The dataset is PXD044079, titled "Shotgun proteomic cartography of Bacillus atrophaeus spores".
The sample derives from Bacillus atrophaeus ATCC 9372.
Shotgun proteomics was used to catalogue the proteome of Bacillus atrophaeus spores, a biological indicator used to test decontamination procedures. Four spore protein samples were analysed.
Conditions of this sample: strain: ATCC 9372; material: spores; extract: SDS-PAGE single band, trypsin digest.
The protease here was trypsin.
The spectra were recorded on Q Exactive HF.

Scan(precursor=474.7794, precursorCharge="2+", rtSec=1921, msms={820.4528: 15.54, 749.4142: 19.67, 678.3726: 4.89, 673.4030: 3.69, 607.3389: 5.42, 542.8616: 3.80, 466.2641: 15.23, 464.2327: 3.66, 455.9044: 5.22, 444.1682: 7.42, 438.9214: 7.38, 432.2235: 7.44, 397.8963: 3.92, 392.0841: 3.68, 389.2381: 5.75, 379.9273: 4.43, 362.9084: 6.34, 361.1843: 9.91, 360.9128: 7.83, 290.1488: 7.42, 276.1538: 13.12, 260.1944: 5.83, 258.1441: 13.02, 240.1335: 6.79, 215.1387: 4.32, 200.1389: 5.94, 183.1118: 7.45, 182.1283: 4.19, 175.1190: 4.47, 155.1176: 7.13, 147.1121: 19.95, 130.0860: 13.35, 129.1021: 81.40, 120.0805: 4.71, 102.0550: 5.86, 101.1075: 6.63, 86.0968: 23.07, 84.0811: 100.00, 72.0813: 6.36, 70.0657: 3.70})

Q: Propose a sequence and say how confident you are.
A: KAAAFAIEK, 0.99

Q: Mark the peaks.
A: imm(K-NH3) 84.0811; imm(L/I) 86.0968; a1 101.1075; imm(E) 102.0550; imm(F) 120.0805; y1-H2O 129.1021; y1-NH3 130.0860; y1 147.1121; b2-H2O 182.1283; b2-NH3 183.1118; b2 200.1389; y2-H2O 258.1441; y2 276.1538; internal-AAF 290.1488; internal-AAAF 361.1843; y3 389.2381; precursor-NH3^2 466.2641; y5 607.3389; b7 673.4030; y6 678.3726; y7 749.4142; y8 820.4528